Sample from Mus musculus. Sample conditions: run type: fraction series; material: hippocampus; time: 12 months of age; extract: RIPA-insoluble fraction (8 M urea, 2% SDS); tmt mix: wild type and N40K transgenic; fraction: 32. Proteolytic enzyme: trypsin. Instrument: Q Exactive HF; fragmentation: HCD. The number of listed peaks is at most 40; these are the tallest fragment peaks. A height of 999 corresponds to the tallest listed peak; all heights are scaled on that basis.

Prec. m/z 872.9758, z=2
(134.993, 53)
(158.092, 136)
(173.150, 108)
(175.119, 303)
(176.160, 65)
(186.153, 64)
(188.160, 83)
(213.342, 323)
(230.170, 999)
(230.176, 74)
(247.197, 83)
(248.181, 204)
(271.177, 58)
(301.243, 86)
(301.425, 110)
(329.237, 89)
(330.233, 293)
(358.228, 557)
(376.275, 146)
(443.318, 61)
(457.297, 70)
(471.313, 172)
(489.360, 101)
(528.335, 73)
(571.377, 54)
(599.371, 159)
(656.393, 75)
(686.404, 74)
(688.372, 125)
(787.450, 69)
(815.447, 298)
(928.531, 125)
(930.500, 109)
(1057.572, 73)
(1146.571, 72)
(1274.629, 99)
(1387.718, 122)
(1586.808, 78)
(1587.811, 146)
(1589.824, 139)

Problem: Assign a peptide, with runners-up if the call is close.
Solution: [TMT6plex]-QLQSEIENSAQLR, probability 99%

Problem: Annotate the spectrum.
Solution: y1-NH3 = 158.092, y1 = 175.119, whole tag = 230.170, y2-NH3 = 271.177, a1 = 330.233, b1 = 358.228, a2 = 443.318, b2 = 471.313, a3 = 571.377, b3 = 599.371, b4 = 686.404, y6 = 688.372, a5 = 787.450, b5 = 815.447, b6 = 928.531, y8 = 930.500, b7 = 1057.572, y10 = 1146.571, y11 = 1274.629, y12 = 1387.718